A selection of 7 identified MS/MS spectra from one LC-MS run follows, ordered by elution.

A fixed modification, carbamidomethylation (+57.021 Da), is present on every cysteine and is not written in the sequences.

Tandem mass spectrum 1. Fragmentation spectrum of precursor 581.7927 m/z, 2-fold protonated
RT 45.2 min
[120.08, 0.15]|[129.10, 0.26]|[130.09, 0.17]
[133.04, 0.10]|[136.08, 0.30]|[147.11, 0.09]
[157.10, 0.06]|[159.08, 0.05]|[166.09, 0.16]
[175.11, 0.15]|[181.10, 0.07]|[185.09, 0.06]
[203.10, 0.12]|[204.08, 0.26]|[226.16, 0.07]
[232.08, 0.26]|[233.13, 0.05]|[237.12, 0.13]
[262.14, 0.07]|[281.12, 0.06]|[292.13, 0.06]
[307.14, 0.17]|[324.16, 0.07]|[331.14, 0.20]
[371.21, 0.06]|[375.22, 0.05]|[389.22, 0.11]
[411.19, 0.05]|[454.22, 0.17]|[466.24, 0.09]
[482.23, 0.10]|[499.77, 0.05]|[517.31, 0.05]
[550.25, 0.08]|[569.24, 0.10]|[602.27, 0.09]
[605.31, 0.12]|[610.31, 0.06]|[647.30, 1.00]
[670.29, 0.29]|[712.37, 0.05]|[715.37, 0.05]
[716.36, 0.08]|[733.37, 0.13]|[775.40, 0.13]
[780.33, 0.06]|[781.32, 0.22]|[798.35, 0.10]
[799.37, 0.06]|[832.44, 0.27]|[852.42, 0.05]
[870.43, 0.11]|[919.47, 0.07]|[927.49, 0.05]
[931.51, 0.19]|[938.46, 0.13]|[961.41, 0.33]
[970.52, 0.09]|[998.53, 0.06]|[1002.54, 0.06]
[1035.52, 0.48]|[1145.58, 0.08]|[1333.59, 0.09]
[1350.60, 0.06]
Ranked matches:
* CAVVQTEIDK (prob. 0.99)
Bonds covered: 8 of 9
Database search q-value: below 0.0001
Precursor neutral mass: 1161.571 Da
Peak identities:
- 147.11: y1 +K
- 262.14: y2 +D
- 375.22: y3 +I
- 605.31: y5 +TE
- 733.37: y6 +Q
- 832.44: y7 +V
- 931.51: y8 +V
- 1002.54: y9 +A
- 232.08: b2 +CA
- 331.14: b3 +V
- 129.10: y1-H2O
- 130.09: y1-NH3
- 715.37: y6-H2O
- 133.04: a1
- 204.08: a2
Likely also present: TTYQTDFCK, 2+, precursor 582.26. Ions: b2 203.10, y2 307.14, y3 454.22, y4 569.24, y5 670.29, y6 798.35, y7 961.41

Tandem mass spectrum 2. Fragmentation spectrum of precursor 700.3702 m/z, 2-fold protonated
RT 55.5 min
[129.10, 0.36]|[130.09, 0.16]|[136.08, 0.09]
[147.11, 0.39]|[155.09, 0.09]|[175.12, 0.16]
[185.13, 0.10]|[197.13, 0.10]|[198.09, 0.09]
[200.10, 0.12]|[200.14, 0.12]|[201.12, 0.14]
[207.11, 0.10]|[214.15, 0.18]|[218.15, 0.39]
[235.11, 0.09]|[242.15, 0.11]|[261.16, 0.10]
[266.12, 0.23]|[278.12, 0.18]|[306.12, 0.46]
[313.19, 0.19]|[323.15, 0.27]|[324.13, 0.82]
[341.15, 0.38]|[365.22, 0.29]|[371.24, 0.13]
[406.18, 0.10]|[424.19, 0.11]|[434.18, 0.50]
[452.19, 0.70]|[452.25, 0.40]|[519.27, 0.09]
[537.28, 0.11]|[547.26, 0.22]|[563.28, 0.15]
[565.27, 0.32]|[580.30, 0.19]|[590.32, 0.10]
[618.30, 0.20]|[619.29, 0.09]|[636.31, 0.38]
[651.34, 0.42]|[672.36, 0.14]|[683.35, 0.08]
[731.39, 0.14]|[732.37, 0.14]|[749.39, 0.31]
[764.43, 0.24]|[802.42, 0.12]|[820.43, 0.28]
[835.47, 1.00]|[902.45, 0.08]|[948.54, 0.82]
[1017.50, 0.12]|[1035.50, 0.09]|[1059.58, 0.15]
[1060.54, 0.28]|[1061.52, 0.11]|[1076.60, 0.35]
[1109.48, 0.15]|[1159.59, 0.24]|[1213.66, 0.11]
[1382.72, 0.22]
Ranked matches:
* EGHQIALAQSFAK (prob. 0.99)
Bonds covered: 11 of 12
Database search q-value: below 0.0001
Precursor neutral mass: 1398.726 Da
Peak identities:
- 147.11: y1 +K
- 218.15: y2 +A
- 365.22: y3 +F
- 452.25: y4 +S
- 580.30: y5 +Q
- 651.34: y6 +A
- 764.43: y7 +L
- 835.47: y8 +A
- 948.54: y9 +I
- 1076.60: y10 +Q
- 1213.66: y11 +H
- 324.13: b3 +EGH
- 452.19: b4 +Q
- 565.27: b5 +I
- 636.31: b6 +A
- 749.39: b7 +L
- 820.43: b8 +A
- 129.10: y1-H2O
- 130.09: y1-NH3
- 200.14: y2-H2O
- 201.12: y2-NH3
- 563.28: y5-NH3
- 1059.58: y10-NH3
- 306.12: b3-H2O
- 434.18: b4-H2O
- 547.26: b5-H2O
- 618.30: b6-H2O
- 731.39: b7-H2O
- 732.37: b7-NH3
- 802.42: b8-H2O
- 1017.50: b10-H2O
- 424.19: a4
- 537.28: a5
- 185.13: IA internal
- 200.10: AQ internal
- 207.11: SF-CO internal
- 214.15: QI-CO internal
- 235.11: SF internal
- 242.15: QI internal
- 266.12: HQ internal
- 313.19: QIA internal
- 323.15: GHQ internal

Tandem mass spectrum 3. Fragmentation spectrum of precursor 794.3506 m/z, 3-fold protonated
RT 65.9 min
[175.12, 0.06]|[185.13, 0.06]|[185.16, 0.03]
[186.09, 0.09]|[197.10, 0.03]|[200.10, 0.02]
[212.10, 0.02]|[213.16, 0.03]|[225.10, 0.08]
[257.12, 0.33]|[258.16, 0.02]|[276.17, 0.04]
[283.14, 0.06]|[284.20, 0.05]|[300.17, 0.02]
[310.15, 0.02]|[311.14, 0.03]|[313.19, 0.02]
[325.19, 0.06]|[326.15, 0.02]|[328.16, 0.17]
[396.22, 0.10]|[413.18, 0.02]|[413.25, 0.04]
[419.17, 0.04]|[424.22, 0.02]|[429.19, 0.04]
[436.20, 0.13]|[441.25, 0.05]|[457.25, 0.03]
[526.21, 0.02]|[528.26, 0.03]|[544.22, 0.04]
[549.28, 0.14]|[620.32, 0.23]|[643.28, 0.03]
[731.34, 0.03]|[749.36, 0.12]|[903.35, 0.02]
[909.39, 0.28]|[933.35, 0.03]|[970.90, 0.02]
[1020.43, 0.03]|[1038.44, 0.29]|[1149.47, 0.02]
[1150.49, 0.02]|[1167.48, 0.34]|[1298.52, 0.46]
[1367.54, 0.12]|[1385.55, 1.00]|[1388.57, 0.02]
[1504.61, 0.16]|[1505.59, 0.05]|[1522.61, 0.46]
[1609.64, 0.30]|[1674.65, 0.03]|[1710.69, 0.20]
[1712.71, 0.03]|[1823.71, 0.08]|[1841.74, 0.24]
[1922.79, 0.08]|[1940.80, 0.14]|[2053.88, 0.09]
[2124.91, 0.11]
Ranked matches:
* AGQALVMTSHSMEECEALCTR (prob. 0.99)
Bonds covered: 18 of 20
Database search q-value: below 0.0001
Precursor neutral mass: 2380.030 Da
Peak identities:
- 175.12: y1 +R
- 276.17: y2 +T
- 436.20: y3 +C
- 549.28: y4 +L
- 620.32: y5 +A
- 749.36: y6 +E
- 909.39: y7 +C
- 1038.44: y8 +E
- 1167.48: y9 +E
- 1298.52: y10 +M
- 1385.55: y11 +S
- 1522.61: y12 +H
- 1609.64: y13 +S
- 1710.69: y14 +T
- 1841.74: y15 +M
- 1940.80: y16 +V
- 970.90: y16^2
- 2053.88: y17 +L
- 2124.91: y18 +A
- 257.12: b3 +AGQ
- 328.16: b4 +A
- 441.25: b5 +L
- 258.16: y2-H2O
- 419.17: y3-NH3
- 1020.43: y8-H2O
- 1149.47: y9-H2O
- 1367.54: y11-H2O
- 1505.59: y12-NH3
- 1823.71: y15-H2O
- 1922.79: y16-H2O
- 310.15: b4-H2O
- 311.14: b4-NH3
- 424.22: b5-NH3
- 300.17: a4
- 413.25: a5
- 185.13: AL internal
- 185.16: LV-CO internal
- 186.09: GQ internal
- 197.10: SH-CO internal
- 200.10: QA internal
- 213.16: LV internal
- 225.10: SH internal
- 284.20: ALV internal
- 313.19: QAL internal
- 326.15: TSH internal
- 413.18: TSHS internal

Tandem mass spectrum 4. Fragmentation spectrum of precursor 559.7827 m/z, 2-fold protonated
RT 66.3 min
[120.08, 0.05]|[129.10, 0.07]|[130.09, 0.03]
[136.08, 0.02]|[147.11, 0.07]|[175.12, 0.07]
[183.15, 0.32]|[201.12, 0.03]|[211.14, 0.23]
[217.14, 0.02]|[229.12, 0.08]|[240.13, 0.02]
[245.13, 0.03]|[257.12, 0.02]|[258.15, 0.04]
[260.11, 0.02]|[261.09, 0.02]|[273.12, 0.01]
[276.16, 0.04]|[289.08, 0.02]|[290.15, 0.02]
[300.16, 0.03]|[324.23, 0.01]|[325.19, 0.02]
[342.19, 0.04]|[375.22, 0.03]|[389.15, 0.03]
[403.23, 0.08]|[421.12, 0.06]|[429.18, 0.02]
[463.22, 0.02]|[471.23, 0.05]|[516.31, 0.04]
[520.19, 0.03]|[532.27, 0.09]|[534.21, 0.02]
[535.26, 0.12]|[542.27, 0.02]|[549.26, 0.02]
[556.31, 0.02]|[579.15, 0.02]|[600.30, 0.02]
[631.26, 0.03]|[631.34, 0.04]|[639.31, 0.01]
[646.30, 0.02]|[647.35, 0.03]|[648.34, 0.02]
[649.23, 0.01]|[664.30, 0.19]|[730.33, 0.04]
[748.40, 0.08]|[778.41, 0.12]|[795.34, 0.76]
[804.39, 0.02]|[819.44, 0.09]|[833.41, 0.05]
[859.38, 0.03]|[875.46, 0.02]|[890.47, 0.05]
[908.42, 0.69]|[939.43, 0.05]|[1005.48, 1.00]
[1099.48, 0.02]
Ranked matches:
* LPLMECVEK (prob. 0.99)
Bonds covered: 8 of 8
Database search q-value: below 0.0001
Precursor neutral mass: 1117.551 Da
Peak identities:
- 147.11: y1 +K
- 276.16: y2 +E
- 375.22: y3 +V
- 535.26: y4 +C
- 664.30: y5 +E
- 795.34: y6 +M
- 908.42: y7 +L
- 1005.48: y8 +P
- 211.14: b2 +LP
- 324.23: b3 +L
- 129.10: y1-H2O
- 130.09: y1-NH3
- 258.15: y2-H2O
- 183.15: a2
- 201.12: VE-CO internal
- 217.14: LM-CO internal
- 229.12: VE internal
- 245.13: LM internal
- 260.11: CV internal
- 261.09: ME internal
- 342.19: PLM internal
- 389.15: ECV internal
- 421.12: MEC internal
- 471.23: PLME internal
- 520.19: MECV internal
- 534.21: LMEC internal
- 631.26: PLMEC internal
- 730.33: PLMECV internal

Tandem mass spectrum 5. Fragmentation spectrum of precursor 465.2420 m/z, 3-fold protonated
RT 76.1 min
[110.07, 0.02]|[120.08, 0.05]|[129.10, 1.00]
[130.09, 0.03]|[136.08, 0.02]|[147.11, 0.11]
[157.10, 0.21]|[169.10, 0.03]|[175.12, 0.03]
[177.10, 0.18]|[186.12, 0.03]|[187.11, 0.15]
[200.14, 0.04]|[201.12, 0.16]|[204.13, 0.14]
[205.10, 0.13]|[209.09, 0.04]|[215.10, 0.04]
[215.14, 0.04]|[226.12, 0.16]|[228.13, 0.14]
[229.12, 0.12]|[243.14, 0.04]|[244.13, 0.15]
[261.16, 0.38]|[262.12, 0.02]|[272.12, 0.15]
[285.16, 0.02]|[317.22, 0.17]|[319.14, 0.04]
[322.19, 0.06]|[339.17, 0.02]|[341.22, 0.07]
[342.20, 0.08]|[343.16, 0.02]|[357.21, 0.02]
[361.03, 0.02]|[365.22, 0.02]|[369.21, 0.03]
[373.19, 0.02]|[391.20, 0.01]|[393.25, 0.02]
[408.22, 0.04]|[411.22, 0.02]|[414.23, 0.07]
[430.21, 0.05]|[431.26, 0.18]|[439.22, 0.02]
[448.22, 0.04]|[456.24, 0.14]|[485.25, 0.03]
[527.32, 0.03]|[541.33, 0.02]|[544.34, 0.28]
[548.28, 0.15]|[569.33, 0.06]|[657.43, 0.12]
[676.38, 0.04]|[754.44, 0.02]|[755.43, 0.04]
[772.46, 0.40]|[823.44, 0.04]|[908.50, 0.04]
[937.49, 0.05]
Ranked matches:
* DVELNFKPEFR (prob. 0.90)
Bonds covered: 8 of 10
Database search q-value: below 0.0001
Precursor neutral mass: 1392.704 Da
Peak identities:
- 175.12: y1 +R
- 322.19: y2 +F
- 226.12: y3^2 +E
- 548.28: y4 +P
- 676.38: y5 +K
- 823.44: y6 +F
- 937.49: y7 +N
- 215.10: b2 +DV
- 439.22: b4-H2O
- 187.11: a2
- 120.08: immonium F
Likely also present: GVDILNLGK, 2+, precursor 464.78. Ions: y1 147.11, b2 157.10, y2 204.13, b3 272.12, y3 317.22, y4 431.26, y5 544.34, y6 657.43, y7 772.46

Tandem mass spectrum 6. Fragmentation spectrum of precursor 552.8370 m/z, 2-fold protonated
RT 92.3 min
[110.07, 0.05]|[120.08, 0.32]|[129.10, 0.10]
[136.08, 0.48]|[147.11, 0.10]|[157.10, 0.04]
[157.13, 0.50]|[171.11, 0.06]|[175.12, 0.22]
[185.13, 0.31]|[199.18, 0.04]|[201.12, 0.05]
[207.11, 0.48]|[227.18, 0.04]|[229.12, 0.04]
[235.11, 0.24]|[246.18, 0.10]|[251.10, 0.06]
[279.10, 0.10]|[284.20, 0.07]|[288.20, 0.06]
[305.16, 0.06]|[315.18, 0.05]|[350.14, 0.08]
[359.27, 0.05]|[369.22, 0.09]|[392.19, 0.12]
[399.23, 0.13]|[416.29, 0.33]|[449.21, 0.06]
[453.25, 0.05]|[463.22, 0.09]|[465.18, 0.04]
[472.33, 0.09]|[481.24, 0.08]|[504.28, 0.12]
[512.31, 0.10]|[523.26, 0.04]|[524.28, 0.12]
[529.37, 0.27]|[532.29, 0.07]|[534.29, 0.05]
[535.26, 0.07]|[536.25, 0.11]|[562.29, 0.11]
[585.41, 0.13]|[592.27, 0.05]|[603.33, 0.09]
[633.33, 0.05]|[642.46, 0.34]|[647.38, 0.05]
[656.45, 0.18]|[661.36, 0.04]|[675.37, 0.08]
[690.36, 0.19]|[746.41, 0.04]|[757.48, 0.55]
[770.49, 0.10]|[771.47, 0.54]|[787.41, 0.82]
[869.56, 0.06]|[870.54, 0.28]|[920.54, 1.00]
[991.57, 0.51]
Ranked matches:
* LAYDIIGLVK (prob. 0.99)
Bonds covered: 9 of 9
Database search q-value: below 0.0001
Precursor neutral mass: 1103.659 Da
Peak identities:
- 147.11: y1 +K
- 246.18: y2 +V
- 359.27: y3 +L
- 416.29: y4 +G
- 529.37: y5 +I
- 642.46: y6 +I
- 757.48: y7 +D
- 920.54: y8 +Y
- 991.57: y9 +A
- 185.13: b2 +LA
- 463.22: b4 +YD
- 746.41: b7 +IIG
- 129.10: y1-H2O
- 157.13: a2
- 171.11: IG internal
- 199.18: II-CO internal
- 201.12: DI-CO internal
- 207.11: AY-CO internal
- 227.18: II internal
- 229.12: DI internal
- 235.11: AY internal
- 251.10: YD-CO internal
- 279.10: YD internal
- 284.20: IIG internal
- 350.14: AYD internal
- 399.23: DIIG internal
- 136.08: immonium Y

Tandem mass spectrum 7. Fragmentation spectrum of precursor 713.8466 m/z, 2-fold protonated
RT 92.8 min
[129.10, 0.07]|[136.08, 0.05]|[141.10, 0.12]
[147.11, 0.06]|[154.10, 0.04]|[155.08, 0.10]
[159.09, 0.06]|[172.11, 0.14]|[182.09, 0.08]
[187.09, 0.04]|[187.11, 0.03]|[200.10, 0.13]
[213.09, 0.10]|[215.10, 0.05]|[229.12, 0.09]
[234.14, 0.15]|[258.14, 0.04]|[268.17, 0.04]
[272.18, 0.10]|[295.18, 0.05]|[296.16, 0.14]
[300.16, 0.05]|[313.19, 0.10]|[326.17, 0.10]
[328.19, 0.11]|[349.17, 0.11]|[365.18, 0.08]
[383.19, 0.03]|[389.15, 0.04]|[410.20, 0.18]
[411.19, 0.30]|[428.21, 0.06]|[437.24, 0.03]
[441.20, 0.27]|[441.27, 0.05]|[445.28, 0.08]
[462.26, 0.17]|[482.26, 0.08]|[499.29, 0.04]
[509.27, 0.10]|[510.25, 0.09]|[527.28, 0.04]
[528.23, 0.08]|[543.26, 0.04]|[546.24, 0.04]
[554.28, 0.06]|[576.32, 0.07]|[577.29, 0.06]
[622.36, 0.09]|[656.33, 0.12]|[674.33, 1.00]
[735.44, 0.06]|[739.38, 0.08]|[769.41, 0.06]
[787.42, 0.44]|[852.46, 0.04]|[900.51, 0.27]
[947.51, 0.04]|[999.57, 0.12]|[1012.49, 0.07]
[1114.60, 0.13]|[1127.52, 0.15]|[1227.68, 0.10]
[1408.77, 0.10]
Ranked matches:
* LWDCLYMGLQK (prob. 0.90)
Bonds covered: 7 of 10
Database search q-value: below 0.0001
Precursor neutral mass: 1425.679 Da
Peak identities:
- 147.11: y1 +K
- 445.28: y4 +GLQ
- 576.32: y5 +M
- 739.38: y6 +Y
- 852.46: y7 +L
- 1012.49: y8 +C
- 1127.52: y9 +D
- 129.10: y1-H2O
- 258.14: y2-NH3
- 272.18: a2
- 136.08: immonium Y
- 159.09: immonium W

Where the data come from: The protein sample was treated with trypsin for digestion. Instrument | Orbitrap Fusion Lumos.